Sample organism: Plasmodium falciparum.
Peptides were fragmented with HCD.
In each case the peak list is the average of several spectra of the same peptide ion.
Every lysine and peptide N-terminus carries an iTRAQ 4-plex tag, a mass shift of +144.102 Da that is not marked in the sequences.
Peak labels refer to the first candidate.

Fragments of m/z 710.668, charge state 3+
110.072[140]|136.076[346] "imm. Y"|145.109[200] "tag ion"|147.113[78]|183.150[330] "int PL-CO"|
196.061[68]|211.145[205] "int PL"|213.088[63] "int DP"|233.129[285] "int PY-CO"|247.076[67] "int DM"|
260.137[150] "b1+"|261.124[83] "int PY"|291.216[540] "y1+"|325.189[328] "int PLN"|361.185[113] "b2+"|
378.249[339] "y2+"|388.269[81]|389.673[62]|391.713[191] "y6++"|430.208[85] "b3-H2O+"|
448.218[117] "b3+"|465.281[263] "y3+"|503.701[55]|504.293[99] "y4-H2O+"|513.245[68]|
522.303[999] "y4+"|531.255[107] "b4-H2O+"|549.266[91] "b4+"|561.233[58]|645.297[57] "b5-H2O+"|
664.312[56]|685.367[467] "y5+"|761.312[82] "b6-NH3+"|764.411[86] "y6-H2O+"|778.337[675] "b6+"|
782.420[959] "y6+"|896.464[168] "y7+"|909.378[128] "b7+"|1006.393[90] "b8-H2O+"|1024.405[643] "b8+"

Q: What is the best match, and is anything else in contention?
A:
  DTSTNDMDPLNPYGSSK [confident]

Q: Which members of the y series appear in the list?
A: y1, y2, y3, y4, y5, y6 and y7.